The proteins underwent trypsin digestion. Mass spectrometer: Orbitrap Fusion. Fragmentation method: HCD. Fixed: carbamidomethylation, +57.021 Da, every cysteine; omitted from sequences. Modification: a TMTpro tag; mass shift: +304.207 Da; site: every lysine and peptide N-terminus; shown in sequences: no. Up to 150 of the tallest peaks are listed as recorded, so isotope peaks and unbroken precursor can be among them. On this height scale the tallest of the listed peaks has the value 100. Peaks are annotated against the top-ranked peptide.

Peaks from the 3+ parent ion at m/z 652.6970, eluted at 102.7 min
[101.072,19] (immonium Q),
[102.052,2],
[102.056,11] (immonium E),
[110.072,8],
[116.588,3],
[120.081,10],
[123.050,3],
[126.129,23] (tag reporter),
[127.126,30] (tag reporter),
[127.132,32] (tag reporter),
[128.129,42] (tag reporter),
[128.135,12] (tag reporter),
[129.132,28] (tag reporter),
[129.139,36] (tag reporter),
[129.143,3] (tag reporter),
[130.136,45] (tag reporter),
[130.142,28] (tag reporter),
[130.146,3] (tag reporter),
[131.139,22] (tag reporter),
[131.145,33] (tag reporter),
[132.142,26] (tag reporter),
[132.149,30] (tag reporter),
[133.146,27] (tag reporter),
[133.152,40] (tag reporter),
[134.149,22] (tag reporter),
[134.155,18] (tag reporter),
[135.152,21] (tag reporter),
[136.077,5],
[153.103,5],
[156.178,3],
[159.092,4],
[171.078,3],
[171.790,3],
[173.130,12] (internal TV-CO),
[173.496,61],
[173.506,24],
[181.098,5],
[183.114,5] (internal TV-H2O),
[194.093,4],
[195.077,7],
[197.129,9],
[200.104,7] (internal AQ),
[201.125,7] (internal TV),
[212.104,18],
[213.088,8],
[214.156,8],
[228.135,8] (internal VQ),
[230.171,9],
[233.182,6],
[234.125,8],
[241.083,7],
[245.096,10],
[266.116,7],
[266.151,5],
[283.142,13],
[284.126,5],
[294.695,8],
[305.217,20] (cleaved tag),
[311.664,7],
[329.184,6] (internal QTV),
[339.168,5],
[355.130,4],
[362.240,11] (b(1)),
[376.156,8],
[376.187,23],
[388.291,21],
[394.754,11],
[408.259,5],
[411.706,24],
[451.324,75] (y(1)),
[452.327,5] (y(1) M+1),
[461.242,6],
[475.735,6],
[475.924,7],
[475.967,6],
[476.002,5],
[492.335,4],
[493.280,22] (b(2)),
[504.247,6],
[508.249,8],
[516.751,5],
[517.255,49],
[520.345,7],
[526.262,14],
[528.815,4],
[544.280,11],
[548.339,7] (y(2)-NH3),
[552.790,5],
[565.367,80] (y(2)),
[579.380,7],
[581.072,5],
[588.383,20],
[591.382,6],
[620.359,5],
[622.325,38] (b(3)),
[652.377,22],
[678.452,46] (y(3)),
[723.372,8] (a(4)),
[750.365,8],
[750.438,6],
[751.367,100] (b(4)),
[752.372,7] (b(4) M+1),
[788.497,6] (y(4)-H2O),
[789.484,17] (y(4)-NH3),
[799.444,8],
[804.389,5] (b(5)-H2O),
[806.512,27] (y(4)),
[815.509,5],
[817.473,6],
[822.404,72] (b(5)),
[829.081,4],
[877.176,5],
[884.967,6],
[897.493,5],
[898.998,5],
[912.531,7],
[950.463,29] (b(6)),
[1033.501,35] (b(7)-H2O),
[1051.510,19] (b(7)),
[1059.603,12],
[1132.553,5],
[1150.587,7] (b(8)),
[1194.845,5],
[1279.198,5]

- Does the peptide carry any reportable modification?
  No, none to report.

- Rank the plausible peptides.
  GMEEAQTVQLNK
ID confidence: 0.99
Other possibilities: nothing close

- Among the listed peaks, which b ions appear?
  b1, b2, b3, b4, b5, b6, b7 and b8.

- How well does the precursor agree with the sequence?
  The calculated m/z is 652.6954, so the error is +2.5 ppm.

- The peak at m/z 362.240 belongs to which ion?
  The peak at m/z 362.240 is b(1): the first residue (G), charge 1+.